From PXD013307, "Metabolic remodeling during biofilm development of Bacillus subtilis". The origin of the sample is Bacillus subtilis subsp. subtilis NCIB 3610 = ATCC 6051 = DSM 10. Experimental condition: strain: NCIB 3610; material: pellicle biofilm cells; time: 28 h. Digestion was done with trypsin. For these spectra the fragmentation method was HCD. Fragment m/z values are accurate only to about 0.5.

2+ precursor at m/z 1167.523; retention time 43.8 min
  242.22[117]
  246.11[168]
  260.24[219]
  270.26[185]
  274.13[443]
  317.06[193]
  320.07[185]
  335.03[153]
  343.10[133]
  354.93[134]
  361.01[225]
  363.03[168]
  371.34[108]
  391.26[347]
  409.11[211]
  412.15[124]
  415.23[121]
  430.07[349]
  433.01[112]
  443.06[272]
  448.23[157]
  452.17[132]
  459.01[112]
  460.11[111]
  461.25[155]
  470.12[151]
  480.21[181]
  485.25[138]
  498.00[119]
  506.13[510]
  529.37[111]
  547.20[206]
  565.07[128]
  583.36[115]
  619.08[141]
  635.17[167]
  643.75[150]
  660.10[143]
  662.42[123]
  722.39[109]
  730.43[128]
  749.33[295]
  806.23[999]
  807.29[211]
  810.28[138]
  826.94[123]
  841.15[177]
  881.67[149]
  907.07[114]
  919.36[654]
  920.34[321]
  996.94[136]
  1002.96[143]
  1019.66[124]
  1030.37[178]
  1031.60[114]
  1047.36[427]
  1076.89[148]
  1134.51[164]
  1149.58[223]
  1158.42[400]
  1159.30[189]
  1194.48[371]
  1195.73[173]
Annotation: y2 +LK = 260.24; y3 +M = 391.26; y4 +D = 506.13; y5 +E = 635.17; y6 +N = 749.33; y7 +G = 806.23; y8 +L = 919.36; y9 +Q = 1047.36; y10 +F = 1194.48; y14(2+) = 826.94; b2 +LC[+57.0215] = 274.13; b3 +S = 361.01; b4 +S = 448.23; b7 +YAQ = 810.28; y9-NH3 = 1030.37; b3-H2O = 343.10; b4-H2O = 430.07; a2 = 246.11; parent-H2O(2+) = 1158.42; y7 13C = 807.29; y8 13C = 920.34
Match: LC[+57.0215]SSYAQNESFQLGNEDMLK - 99%
Formula: C98H152N26O36S2
Calculated mass: 2333.0304 Da
Organism: Bacillus subtilis